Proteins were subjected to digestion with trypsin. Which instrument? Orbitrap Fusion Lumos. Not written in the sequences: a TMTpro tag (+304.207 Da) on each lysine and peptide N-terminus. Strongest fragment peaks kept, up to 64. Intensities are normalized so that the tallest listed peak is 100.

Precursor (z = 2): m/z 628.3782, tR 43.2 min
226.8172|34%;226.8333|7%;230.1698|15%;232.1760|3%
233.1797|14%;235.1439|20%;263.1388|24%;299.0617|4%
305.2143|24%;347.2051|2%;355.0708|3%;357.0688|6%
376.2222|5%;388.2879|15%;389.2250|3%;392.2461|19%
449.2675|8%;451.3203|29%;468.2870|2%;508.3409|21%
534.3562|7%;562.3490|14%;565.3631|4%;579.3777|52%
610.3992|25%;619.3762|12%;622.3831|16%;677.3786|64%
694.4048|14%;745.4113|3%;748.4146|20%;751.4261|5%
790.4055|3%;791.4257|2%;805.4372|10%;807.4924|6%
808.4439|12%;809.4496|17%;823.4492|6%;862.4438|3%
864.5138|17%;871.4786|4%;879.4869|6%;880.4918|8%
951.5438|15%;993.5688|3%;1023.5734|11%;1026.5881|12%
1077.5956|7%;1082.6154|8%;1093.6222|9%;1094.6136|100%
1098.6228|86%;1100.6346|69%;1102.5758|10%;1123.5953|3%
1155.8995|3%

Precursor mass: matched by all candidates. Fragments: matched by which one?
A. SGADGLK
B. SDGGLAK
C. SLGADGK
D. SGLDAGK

Best fit: D
Ion types: b and y; matched: 6 for A, 4 for B, 10 for C and 12 for D.

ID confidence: confident
Fragment annotation: 677.3786 [b4]; 579.3777 [y3]; 451.3203 [y1]; 305.2143 [whole tag]; 508.3409 [y2]; 748.4146 [b5]; 392.2461 [b1]; 864.5138 [y6]; 562.3490 [b3]; 694.4048 [y4]; 619.3762 [prec-H2O^2]; 805.4372 [b6]; 449.2675 [b2]; 534.3562 [a3]; 807.4924 [y5]